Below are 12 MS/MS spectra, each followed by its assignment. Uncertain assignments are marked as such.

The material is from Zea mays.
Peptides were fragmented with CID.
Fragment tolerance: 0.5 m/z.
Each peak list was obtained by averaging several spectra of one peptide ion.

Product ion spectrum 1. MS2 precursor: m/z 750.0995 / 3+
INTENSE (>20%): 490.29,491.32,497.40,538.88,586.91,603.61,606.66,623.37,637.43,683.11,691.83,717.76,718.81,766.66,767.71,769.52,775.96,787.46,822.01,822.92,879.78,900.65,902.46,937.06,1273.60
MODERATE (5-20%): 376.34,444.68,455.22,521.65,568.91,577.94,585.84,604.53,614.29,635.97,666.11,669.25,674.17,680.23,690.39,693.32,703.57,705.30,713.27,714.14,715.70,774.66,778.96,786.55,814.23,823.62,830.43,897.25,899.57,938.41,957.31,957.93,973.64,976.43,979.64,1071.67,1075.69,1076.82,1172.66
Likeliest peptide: [TMT6plex]-DVTELIGNTPLVYLN[Deamidated]K[TMT6plex]
Certainty: 99%
Fragment ions: 376.34: y1; 491.32: y2; 979.64: y6; 490.29: y6^2+; 538.88: y7^2+; 787.46: b5; 900.65: b6; 1071.67: b8; 1172.66: b9; 586.91: b9^2+; 822.92: b13^2+; 879.78: b14^2+; 937.06: b15^2+; 769.52: b5-18; 683.11: b11-18^2+; 814.23: b13-18^2+

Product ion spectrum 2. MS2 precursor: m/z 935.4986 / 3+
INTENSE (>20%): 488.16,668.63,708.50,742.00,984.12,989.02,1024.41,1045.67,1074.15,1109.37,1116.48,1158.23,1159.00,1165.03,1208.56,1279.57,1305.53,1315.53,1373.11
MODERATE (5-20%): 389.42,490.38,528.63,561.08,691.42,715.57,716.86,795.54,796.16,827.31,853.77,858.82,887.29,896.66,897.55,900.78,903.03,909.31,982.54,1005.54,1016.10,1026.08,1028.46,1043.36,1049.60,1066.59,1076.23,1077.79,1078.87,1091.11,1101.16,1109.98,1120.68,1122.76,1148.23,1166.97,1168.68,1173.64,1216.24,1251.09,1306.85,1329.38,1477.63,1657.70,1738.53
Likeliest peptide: [TMT6plex]-ITDEFTGAGAIGQVC[Carbamidomethyl]QVIGAVVDVR
Certainty: 60%
Fragment ions: 389.42: y3; 488.16: y4; 715.57: y7; 1305.53: b11; 795.54: b14^2+; 989.02: b17^2+; 1045.67: b18^2+; 1074.15: b19^2+; 1109.37: b20^2+; 1159.00: b21^2+; 1208.56: b22^2+; 1315.53: b24^2+; 1306.85: b24-18^2+

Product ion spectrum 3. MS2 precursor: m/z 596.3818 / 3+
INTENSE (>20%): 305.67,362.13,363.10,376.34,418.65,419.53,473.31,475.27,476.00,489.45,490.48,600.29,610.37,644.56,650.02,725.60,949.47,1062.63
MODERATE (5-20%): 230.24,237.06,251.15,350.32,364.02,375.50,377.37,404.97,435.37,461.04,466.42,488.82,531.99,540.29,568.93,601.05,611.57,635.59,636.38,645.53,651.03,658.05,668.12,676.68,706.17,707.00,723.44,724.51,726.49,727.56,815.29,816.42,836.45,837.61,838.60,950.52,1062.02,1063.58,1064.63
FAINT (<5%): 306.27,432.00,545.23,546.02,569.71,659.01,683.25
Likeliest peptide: [TMT6plex]-AGDHLLLLHVIK[TMT6plex]
Certainty: 99%
Fragment ions: 376.34: y1; 489.45: y2; 725.60: y4; 838.60: y5; 658.05: y9^2+; 473.31: b3; 610.37: b4; 305.67: b4^2+; 723.44: b5; 362.13: b5^2+; 836.45: b6; 418.65: b6^2+; 949.47: b7; 475.27: b7^2+; 1062.63: b8; 531.99: b8^2+; 600.29: b9^2+; 650.02: b10^2+; 466.42: b7-18^2+; 377.37: y1 isotope; 490.48: y2 isotope; 611.57: b4 isotope; 726.49: y4 isotope; 837.61: b6 isotope; 950.52: b7 isotope; 1063.58: b8 isotope

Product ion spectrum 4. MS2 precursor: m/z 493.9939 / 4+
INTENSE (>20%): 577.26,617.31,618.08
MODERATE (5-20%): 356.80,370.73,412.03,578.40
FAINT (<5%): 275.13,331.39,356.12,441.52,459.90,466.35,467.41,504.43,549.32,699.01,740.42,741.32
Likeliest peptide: [TMT6plex]-TM[Oxidation]VYPEPGFEHQHR
Certainty: 90%
Fragment ions: 504.43: y8^2+; 617.31: y10^2+; 412.03: y10^3+; 740.42: b4; 370.73: b4^2+; 577.26: y4 or b3

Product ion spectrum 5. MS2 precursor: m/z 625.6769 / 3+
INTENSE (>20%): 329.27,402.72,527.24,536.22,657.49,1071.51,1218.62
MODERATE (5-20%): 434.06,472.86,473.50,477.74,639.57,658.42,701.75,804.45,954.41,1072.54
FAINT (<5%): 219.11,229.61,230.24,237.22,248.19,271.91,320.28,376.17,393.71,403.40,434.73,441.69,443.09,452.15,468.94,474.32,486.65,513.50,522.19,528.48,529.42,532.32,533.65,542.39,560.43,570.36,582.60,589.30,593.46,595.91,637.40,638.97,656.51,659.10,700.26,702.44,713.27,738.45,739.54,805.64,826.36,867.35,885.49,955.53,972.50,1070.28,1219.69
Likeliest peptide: [TMT6plex]-M[Oxidation]M[Oxidation]LTFSVFPSPK[TMT6plex]
Certainty: 99%
Fragment ions: 376.17: y1; 473.50: y2; 237.22: y2^2+; 560.43: y3; 657.49: y4; 329.27: y4^2+; 804.45: y5; 402.72: y5^2+; 637.40: b3; 738.45: b4; 885.49: b5; 972.50: b6; 1071.51: b7; 536.22: b7^2+; 1218.62: b8; 639.57: y4-18; 954.41: b6-18; 477.74: b6-18^2+; 527.24: b7-18^2+; 474.32: y2 isotope; 739.54: b4 isotope; 805.64: y5 isotope; 955.53: b6-18 isotope; 1072.54: b7 isotope; 1219.69: b8 isotope

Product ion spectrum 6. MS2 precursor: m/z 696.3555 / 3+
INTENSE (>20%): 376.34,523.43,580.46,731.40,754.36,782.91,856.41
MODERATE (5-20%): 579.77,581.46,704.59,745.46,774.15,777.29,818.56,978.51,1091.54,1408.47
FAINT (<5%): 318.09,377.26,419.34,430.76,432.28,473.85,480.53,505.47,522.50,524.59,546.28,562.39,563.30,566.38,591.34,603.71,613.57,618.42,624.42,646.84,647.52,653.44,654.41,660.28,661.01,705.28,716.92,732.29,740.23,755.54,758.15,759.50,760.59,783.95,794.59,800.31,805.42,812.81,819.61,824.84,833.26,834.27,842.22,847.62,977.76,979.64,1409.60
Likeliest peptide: [TMT6plex]-SDWLSC[Carbamidomethyl]LDSDVGFK[TMT6plex]
Certainty: 99%
Fragment ions: 376.34: y1; 523.43: y2; 580.46: y3; 432.28: b2; 618.42: b3; 731.40: b4; 818.56: b5; 978.51: b6; 1091.54: b7; 647.52: b9^2+; 704.59: b10^2+; 754.36: b11^2+; 782.91: b12^2+; 856.41: b13^2+; 562.39: y3-18; 745.46: b11-18^2+; 847.62: b13-18^2+; 377.26: y1 isotope; 524.59: y2 isotope; 581.46: y3 isotope; 732.29: b4 isotope; 819.61: b5 isotope; 979.64: b6 isotope

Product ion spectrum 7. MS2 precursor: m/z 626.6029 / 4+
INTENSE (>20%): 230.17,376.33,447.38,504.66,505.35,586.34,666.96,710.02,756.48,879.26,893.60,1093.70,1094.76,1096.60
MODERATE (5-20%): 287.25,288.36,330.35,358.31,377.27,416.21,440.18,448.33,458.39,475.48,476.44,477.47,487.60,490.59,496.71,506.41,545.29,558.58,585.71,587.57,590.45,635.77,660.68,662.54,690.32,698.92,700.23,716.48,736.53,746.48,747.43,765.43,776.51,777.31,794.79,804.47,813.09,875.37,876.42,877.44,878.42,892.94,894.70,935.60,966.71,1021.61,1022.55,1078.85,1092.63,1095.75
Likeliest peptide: [TMT6plex]-VSAATGYIDYEK[TMT6plex]LEEK[TMT6plex]
Certainty: 99%
Fragment ions: 376.33: y1; 505.35: y2; 698.92: y7^2+; 756.48: y8^2+; 813.09: y9^2+; 416.21: b2; 558.58: b4; 330.35: b5^2+; 716.48: b6; 496.71: b8^2+; 635.77: b10^2+; 700.23: b11^2+; 879.26: b12^2+; 935.60: b13^2+; 358.31: y1-18; 545.29: b9-18^2+; 377.27: y1 isotope; 506.41: y2 isotope

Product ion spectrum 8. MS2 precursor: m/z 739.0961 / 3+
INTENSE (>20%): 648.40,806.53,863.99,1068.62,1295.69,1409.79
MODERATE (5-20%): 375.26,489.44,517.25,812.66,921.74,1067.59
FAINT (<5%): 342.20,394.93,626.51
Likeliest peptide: [TMT6plex]-ILPN[Deamidated]GTLEGGINPYGIK[TMT6plex]
Certainty: 90%
Fragment ions: 489.44: y2; 806.53: y5; 517.25: y7^2+; 1068.62: b8; 1295.69: b11; 648.40: b11^2+; 1409.79: b12; 863.99: b15^2+

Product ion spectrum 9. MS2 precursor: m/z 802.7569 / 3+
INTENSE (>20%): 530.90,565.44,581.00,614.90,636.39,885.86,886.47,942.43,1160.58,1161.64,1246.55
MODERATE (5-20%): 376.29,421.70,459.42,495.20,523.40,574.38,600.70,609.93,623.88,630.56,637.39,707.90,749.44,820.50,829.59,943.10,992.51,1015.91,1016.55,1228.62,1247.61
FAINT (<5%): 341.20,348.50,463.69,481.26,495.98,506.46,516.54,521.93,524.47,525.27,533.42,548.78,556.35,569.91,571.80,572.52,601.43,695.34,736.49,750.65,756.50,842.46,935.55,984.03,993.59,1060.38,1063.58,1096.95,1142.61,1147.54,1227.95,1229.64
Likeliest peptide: [TMT6plex]-HVGGDM[Oxidation]FASVPAGDAILM[Oxidation]K[TMT6plex]
Certainty: 99%
Fragment ions: 376.29: y1; 636.39: y3; 749.44: y4; 820.50: y5; 935.55: y6; 992.51: y7; 1063.58: y8; 1160.58: y9; 581.00: y9^2+; 630.56: y10^2+; 695.34: b5; 842.46: b6; 421.70: b6^2+; 1060.38: b8; 530.90: b8^2+; 1147.54: b9; 574.38: b9^2+; 1246.55: b10; 623.88: b10^2+; 707.90: b12^2+; 736.49: b13^2+; 829.59: b15^2+; 885.86: b16^2+; 1015.91: b18^2+; 565.44: b9-18^2+; 1228.62: b10-18; 614.90: b10-18^2+; 495.20: b7^2+ or a3; 523.40: y2 or b3; 942.43: y16^2+ or b17^2+; 637.39: y3 isotope; 993.59: y7 isotope; 1161.64: y9 isotope; 1229.64: b10-18 isotope; 1247.61: b10 isotope

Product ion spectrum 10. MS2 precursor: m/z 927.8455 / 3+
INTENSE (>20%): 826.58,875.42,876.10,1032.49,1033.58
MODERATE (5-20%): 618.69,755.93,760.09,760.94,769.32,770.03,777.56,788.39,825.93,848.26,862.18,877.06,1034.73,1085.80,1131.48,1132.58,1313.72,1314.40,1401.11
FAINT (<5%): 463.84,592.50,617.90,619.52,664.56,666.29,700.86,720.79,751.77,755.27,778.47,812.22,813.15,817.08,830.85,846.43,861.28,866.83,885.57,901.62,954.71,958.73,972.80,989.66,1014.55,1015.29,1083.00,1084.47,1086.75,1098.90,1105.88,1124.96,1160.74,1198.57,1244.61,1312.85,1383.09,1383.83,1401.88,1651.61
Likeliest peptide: [TMT6plex]-IC[Carbamidomethyl]DGILALLDSHLVPSAGGAESK[TMT6plex]
Certainty: 99%
Fragment ions: 592.50: y3; 777.56: y6; 1032.49: y9; 1131.48: y10; 1244.61: y11; 788.39: b5; 901.62: b6; 1085.80: b8; 1198.57: b9; 1313.72: b10; 700.86: b11^2+; 769.32: b12^2+; 825.93: b13^2+; 875.42: b14^2+; 1014.55: y9-18; 778.47: y6 isotope; 1033.58: y9 isotope; 1086.75: b8 isotope; 1132.58: y10 isotope

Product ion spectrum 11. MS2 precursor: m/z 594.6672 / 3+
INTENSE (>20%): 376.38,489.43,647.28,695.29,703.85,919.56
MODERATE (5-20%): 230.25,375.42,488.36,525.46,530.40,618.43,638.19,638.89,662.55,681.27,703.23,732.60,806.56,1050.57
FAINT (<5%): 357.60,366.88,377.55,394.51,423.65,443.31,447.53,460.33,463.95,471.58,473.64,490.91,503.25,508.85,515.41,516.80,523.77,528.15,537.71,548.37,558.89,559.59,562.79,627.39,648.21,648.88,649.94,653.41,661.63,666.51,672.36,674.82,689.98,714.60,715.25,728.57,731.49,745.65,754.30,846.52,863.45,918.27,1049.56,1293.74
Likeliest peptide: [TMT6plex]-GLDFSGLMNEIK[TMT6plex]
Certainty: 99%
Fragment ions: 376.38: y1; 489.43: y2; 618.43: y3; 732.60: y4; 366.88: y4^2+; 515.41: b3; 662.55: b4; 375.42: b5^2+; 806.56: b6; 919.56: b7; 460.33: b7^2+; 1050.57: b8; 1293.74: b10; 647.28: b10^2+; 703.85: b11^2+; 714.60: y4-18; 846.52: y5-17; 731.49: b5-18; 377.55: y1 isotope

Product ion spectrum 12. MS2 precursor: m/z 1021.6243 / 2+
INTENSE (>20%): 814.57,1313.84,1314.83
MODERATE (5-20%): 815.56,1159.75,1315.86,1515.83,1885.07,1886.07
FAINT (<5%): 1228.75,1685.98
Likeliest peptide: [TMT6plex]-ALLSDPVFRPLVEK[TMT6plex]
Certainty: 60%
Fragment ions: 814.57: y5; 1313.84: y9; 1515.83: y11; 1228.75: b9; 815.56: y5 isotope; 1314.83: y9 isotope